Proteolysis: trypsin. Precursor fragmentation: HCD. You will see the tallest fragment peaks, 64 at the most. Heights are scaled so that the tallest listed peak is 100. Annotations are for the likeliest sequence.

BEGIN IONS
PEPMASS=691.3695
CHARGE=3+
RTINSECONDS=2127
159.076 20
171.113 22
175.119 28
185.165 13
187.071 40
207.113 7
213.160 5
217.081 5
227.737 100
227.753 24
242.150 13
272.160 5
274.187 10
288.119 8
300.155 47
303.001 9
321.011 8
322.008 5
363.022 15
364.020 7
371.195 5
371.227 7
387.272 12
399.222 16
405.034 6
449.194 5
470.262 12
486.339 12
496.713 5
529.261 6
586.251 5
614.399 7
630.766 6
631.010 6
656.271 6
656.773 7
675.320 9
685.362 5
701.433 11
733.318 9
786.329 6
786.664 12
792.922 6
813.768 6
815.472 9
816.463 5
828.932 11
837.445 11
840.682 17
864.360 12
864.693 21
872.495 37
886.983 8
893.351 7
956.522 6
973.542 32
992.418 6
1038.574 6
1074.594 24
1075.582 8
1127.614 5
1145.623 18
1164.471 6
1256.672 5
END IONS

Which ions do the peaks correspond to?
a2 = 159.076, internal VA = 171.113, y1 = 175.119, internal LV-CO = 185.165, b2 = 187.071, internal LV = 213.160, internal SE = 217.081, internal IQ = 242.150, a3 = 272.160, y2 = 274.187, internal ASE = 288.119, b3 = 300.155, internal EIQ = 371.195, a4 = 371.227, y3 = 387.272, b4 = 399.222, b5 = 470.262, y4 = 486.339, y5 = 614.399, prec-H2O 3+ = 685.362, y6 = 701.433, y15-H2O 2+ = 792.922, y7 = 815.472, y16-NH3 2+ = 828.932, y16 2+ = 837.445, y8 = 872.495, y17 2+ = 886.983, y9-NH3 = 956.522, y9 = 973.542, y10 = 1074.594, y11-H2O = 1127.614, y11 = 1145.623

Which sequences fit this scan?
  GELVASEIQATTGNSQVLVR, 0.99

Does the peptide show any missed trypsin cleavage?
Missed sites: 0.

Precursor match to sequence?
The computed m/z is 691.3709; the error is therefore -2.1 ppm.

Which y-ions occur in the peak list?
y1, y2, y3, y4, y5, y6, y7, y8, y9, y10, y11, y16 and y17.

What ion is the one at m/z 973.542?
m/z: 973.542 | Ion: y9 | Description: the last 9 residues (TGNSQVLVR), charge 1+